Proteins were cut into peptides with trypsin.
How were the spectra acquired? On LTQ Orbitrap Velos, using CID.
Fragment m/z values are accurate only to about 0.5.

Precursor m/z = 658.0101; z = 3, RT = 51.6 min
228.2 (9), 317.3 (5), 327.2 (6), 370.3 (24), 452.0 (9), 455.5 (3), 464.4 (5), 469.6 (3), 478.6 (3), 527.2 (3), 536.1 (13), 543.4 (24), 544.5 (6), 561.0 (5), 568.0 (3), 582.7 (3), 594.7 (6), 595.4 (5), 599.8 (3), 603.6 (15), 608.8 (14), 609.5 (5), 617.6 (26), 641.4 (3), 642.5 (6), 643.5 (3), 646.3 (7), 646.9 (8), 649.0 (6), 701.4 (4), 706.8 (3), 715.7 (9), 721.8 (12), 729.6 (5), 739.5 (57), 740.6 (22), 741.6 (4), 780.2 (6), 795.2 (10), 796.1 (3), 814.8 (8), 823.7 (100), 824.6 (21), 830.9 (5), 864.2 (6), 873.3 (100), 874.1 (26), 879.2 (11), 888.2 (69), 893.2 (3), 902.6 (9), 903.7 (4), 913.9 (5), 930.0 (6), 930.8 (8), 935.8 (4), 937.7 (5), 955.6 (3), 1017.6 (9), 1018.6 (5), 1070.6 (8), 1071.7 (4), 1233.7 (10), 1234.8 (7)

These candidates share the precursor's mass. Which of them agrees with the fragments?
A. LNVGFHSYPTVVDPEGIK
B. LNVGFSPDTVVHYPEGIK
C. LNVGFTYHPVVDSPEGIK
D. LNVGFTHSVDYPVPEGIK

LNVGFTHSVDYPVPEGIK, listed as D.

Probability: 99%
Labelled peaks:
- 317.3: y(3) +GIK
- 543.4: y(5) +PE
- 642.5: y(6) +V
- 739.5: y(7) +P
- 370.3: y(7)^2+
- 902.6: y(8) +Y
- 452.0: y(8)^2+
- 1017.6: y(9) +D
- 721.8: y(13)^2+
- 795.2: y(14)^2+ +F
- 823.7: y(15)^2+ +G
- 873.3: y(16)^2+ +V
- 930.0: y(17)^2+ +N
- 228.2: b(2) +LN
- 327.2: b(3) +V
- 955.6: b(9)
- 1070.6: b(10) +D
- 536.1: b(10)^2+
- 1233.7: b(11) +Y
- 617.6: b(11)^2+
- 715.7: b(13)^2+ +PV
- 544.5: y(5) isotope
- 643.5: y(6) isotope
- 740.6: y(7) isotope
- 903.7: y(8) isotope
- 1018.6: y(9) isotope
- 1071.7: b(10) isotope
- 1234.8: b(11) isotope